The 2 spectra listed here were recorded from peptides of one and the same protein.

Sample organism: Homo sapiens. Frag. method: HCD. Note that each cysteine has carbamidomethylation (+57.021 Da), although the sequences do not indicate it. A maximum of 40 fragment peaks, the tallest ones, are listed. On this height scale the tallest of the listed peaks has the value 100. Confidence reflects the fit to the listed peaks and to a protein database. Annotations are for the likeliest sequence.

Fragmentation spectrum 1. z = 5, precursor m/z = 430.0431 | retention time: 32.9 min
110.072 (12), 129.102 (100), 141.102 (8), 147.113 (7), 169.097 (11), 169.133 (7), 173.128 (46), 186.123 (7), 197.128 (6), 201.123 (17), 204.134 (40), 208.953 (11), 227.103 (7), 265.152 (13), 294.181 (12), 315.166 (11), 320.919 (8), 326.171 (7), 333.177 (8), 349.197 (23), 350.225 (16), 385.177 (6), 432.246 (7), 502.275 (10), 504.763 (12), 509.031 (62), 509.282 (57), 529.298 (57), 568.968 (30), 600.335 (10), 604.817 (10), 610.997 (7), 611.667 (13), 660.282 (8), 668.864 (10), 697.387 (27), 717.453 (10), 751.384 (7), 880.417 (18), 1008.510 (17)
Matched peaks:
147.113  y1
204.134  y2
333.177  y3
432.246  y4
529.298  y5
265.152  y5^2
600.335  y6
697.387  y7
349.197  y7^2
568.968  y16^3
611.667  y17^3
201.123  b2
129.102  y1-18
186.123  y2-18
315.166  y3-18
173.128  a2
141.102  internal PA-28
169.097  internal PA
169.133  internal PV-28
197.128  internal PV
227.103  internal PE
326.171  internal PVE
Candidates: {"ISIKPEGVREPDKPAPVEGK": "secure"}

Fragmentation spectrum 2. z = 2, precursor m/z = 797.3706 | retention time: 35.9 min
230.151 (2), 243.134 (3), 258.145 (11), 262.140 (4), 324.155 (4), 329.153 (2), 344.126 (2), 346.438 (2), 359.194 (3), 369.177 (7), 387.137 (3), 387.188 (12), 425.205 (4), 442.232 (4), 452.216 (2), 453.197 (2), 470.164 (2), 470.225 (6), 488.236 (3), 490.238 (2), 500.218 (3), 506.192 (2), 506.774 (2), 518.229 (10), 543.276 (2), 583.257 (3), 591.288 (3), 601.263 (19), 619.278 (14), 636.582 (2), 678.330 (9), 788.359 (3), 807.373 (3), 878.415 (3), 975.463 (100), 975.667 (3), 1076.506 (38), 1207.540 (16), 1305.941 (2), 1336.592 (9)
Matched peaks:
262.140  y2
678.330  y6
807.373  y7
878.415  y8
975.463  y9
488.236  y9^2
1076.506  y10
1207.540  y11
1336.592  y12
258.145  b3
387.188  b4
518.229  b5
619.278  b6
369.177  b4-18
500.218  b5-18
601.263  b6-18
230.151  a3
359.194  a4
788.359  parent-18^2
243.134  internal IE
Candidates: {"SGIEMTPAESTEVN[Deamidated]K": "secure"}

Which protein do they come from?
Reticulon-1 (RTN1, Q16799).

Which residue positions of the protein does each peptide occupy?
SGIEMTPAESTEVNK (166-180), ISIKPEGVREPDKPAPVEGK (229-248).

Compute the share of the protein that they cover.
That is 35 of 776 residues, so 5%.